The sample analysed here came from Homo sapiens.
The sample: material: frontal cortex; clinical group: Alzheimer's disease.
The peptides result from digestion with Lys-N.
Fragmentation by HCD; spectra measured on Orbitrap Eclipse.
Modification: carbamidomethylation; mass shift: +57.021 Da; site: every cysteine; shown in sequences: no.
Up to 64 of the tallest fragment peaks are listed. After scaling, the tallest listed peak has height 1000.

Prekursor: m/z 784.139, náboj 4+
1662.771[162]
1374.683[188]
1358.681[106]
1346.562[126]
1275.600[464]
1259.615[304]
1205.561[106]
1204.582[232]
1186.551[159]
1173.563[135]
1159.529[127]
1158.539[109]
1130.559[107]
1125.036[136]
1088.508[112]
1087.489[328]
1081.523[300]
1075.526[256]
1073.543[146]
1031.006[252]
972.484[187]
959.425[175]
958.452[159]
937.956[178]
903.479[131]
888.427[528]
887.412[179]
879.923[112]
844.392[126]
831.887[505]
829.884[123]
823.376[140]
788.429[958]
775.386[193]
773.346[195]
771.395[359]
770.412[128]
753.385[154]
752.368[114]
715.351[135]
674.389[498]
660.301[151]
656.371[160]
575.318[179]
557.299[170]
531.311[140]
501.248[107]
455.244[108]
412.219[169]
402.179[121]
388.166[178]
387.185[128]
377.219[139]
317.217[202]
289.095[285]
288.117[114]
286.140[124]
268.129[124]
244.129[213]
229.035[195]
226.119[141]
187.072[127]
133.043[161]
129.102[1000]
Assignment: KTFPTVNPSTGEVICQVAEGDKEDVDKAV
Probability: 99%
Modified residues: only the fixed ones
Explained intensity: 71%
Protein: Aldehyde dehydrogenase, mitochondrial (ALDH2, P05091)
Protein positions: 52-80
Protein's organism: Homo sapiens
Measured neutral mass: 3132.527 Da
Order not fixed by the main ion series: K1-F3, G11-E12, C15-Q16, G20-D21, E23-D24, V25-D26, K27-V29
Peak assignments:
1662.771[162] <y15+>
1374.683[188] <y13+>
1358.681[106] <b13+>
1346.562[126] <unknown>
1275.600[464] <y12+>
1259.615[304] <b12+>
1205.561[106] <unknown>
1204.582[232] <y11+>
1186.551[159] <y11-H2O+>
1173.563[135] <y22++>
1159.529[127] <unknown>
1158.539[109] <unknown>
1130.559[107] <unknown>
1125.036[136] <y21++>
1088.508[112] <unknown>
1087.489[328] <unknown>
1081.523[300] <y20++>
1075.526[256] <y10+>
1073.543[146] <b10+>
1031.006[252] <y19++>
972.484[187] <unknown>
959.425[175] <unknown>
958.452[159] <unknown>
937.956[178] <y17++>
903.479[131] <y8+>
888.427[528] <y16++>
887.412[179] <y25+++>
879.923[112] <y16-NH3++>
844.392[126] <unknown>
831.887[505] <y15++>
829.884[123] <unknown>
823.376[140] <y15-NH3++>
788.429[958] <b7+>
775.386[193] <y7+>
773.346[195] <unknown>
771.395[359] <b7-NH3+>
770.412[128] <b7-H2O+>
753.385[154] <unknown>
752.368[114] <unknown>
715.351[135] <unknown>
674.389[498] <b6+>
660.301[151] <unknown>
656.371[160] <b6-H2O+>
575.318[179] <b5+>
557.299[170] <b5-H2O+>
531.311[140] <y5+>
501.248[107] <y9-NH3++>
455.244[108] <unknown>
412.219[169] <int PTVN>
402.179[121] <int ICQ>
388.166[178] <int CQV>
387.185[128] <int TGEV>
377.219[139] <b3+>
317.217[202] <y3+>
289.095[285] <int CQ>
288.117[114] <int TGE>
286.140[124] <int PST>
268.129[124] <int PST-H2O>
244.129[213] <int DK>
229.035[195] <unknown>
226.119[141] <unknown>
187.072[127] <int GE>
133.043[161] <immonium C(cam)>
129.102[1000] <unknown>